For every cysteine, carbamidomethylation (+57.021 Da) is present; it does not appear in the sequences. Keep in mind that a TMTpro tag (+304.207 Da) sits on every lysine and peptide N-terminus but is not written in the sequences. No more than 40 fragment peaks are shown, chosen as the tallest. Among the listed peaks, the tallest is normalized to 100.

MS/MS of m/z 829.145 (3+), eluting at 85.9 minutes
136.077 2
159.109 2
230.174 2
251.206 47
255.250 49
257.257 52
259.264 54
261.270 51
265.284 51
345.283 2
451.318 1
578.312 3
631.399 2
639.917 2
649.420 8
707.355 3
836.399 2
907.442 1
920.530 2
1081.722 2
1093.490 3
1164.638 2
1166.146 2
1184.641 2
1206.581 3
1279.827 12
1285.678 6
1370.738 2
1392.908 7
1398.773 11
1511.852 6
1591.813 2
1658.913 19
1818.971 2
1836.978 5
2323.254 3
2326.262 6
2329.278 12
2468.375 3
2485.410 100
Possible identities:
1) SADEEAADLPTKPTK	fairly high, 90%
Theoretical neutral mass: 2484.3893 Da; Share of listed intensity explained: 28%; Bonds covered: 9 of 14; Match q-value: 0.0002; Order taken from the database: S1-D3, A7-D8, P10-T11, P13-T14
Interpreted peaks: y1 = 451.318 | b3 = 578.312 | y3 = 649.420 | b4 = 707.355 | b5 = 836.399 | b6 = 907.442 | y4 = 1081.722 | b8 = 1093.490 | b9 = 1206.581 | y6 = 1279.827 | y7 = 1392.908 | b12-18 = 1818.971 | b12 = 1836.978 | precursor = 2485.410

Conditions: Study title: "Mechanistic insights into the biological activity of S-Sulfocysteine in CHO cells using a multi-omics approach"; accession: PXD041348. Species: Cricetulus griseus. Recorded for this sample: run type: fraction series; strain: CHO-K1 GS; material: cells; extract: tryptic peptides, high pH reversed-phase fraction; fraction: fraction 2. Enzyme: trypsin. Acquired on timsTOF Pro.